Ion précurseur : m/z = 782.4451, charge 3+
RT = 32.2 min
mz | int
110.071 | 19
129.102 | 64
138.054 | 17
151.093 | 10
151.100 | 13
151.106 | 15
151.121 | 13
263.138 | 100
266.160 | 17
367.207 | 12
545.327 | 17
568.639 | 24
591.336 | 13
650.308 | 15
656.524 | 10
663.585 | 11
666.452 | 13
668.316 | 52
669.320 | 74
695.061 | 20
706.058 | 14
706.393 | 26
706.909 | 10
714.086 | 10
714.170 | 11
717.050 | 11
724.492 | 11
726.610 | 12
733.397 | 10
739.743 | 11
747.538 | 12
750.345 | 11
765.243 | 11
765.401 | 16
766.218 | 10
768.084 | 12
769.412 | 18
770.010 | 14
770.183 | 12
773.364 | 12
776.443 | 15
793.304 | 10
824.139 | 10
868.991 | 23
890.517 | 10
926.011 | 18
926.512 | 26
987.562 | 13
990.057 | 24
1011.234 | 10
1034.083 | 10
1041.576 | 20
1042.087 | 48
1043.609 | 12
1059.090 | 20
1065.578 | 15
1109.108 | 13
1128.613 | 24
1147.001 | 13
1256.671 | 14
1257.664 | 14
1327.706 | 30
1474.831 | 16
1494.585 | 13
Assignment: KTHKNPALKAQSGPVRSGPKPF [0.99]
Modifications: none
Molecular formula: C105H173N33O28
Calculated monoisotopic mass: 2344.3128 Da
Explained intensity: 41%
Cleavages seen: 12 of 21
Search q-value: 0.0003
Protein: Adenylyl cyclase-associated protein 1 (CAP1, Q01518)
Residues: 279-300
Species: Homo sapiens
Order taken from the database: A7-L8, G13-K20, P21-F22
Fragment matches:
  263.138 y2
  1042.087 b20++
  1327.706 y13
  706.393 b6
  926.512 y18++ 13C
  1128.613 y11
  990.057 y19++
  868.991 y17++
  1041.576 y10
  110.071 imm(H)
  926.011 y18++
  545.327 b10++
  776.443 parent-H2O+++
  1257.664 y12 13C
  1256.671 y12
  706.058 y20+++
  591.336 b5-H2O
  1109.108 y21++
  367.207 b3
  739.743 y21+++
  890.517 b8

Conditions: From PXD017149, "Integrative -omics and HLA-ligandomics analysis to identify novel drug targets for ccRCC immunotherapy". Material from Homo sapiens was analysed. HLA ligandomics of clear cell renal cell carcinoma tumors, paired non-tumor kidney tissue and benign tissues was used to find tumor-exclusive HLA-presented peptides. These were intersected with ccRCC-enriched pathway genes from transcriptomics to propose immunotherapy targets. Recorded for this sample: material: tumor tissue; clinical group: clear cell renal cell carcinoma; extract: HLA class II peptides (Tü39 and L243 immunoprecipitation). No protease step here; the peptides were measured undigested. Acquisition details: instrument LTQ Orbitrap, fragmentation HCD.